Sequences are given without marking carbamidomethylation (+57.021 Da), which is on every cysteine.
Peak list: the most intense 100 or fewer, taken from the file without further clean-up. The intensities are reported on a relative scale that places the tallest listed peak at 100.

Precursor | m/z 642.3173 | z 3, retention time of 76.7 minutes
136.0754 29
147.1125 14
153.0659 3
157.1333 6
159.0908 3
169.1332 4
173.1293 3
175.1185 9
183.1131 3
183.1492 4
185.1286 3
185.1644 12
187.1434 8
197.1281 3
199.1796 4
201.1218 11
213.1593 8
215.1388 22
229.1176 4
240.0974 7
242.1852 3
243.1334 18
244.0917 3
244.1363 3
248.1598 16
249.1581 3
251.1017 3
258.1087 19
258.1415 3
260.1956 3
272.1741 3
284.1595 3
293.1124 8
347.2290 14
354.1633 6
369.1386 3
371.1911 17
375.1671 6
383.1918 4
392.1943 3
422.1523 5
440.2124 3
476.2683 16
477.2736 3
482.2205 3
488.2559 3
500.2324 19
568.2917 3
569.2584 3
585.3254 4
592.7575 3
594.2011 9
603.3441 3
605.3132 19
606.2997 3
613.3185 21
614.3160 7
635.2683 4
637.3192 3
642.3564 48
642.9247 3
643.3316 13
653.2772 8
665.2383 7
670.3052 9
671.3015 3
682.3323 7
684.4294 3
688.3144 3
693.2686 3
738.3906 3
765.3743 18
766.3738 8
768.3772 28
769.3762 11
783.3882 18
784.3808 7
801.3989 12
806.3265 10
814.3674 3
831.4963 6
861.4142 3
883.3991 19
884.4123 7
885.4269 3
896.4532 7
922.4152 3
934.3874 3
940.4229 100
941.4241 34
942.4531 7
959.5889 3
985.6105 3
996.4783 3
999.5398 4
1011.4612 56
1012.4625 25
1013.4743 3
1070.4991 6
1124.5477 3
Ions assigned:
147.11,y1 +K
248.16,y2 +T
347.23,y3 +V
476.27,y4 +E
605.31,y5 +E
768.38,y6 +Y
883.40,y7 +D
940.42,y8 +G
1011.46,y9 +A
1124.55,y10 +L
243.13,b2 +LE
371.19,b3 +Q
500.23,b4 +E
613.32,b5 +L
801.40,b7 +ST
922.42,y8-H2O
354.16,b3-NH3
482.22,b4-H2O
682.33,b6-H2O
783.39,b7-H2O
215.14,a2
585.33,a5
157.13,int(LA-CO)
173.13,int(LS-CO)
183.11,int(LS-H2O)
185.13,int(LA)
201.12,int(LS)
229.12,int(EV)
240.10,int(EQ-H2O)
244.09,int(AGD)
258.11,int(EQ)
293.11,int(YE)
422.15,int(YEE)
136.08,immonium Y
244.14,b2 13C
477.27,y4 13C
614.32,b5 13C
769.38,y6 13C
941.42,y8 13C
1012.46,y9 13C
1013.47,y9 13C2
Call: LEQELSTLAGDYEEVTK (confidence 0.99)
Mods: none; Error: -0.6 ppm; Intensity explained: 65%; Cleavages seen: 14 of 16; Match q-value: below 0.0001; Neutral mass: 1923.930 Da

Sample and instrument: This sample is of Nasonia vitripennis origin. Proteins were proteolysed with trypsin. Tandem mass spectra were obtained on Q Exactive HF.